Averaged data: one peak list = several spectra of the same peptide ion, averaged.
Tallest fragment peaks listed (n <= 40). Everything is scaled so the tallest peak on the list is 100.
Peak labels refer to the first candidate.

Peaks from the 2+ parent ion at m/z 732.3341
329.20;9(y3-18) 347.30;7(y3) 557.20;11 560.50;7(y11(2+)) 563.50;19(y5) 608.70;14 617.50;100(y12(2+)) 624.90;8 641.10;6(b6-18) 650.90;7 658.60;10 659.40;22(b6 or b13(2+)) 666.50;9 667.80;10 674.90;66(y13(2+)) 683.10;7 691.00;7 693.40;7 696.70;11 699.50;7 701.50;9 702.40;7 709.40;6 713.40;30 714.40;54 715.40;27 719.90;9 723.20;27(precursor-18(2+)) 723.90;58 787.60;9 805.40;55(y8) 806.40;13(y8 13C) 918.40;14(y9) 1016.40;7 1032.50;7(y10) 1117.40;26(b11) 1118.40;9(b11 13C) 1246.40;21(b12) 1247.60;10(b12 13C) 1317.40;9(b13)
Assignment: DDNSNLGGKTDEAK
Chance of being right: 0.99
Alternatives: none in contention
Modified residues: none
Backbone bonds with an ion: 10 of 13
Organism: Rattus norvegicus

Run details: The sample was prepared from Rattus norvegicus. The fragmentation method was CID. Low-resolution MS/MS; allow 0.5 m/z on fragment masses.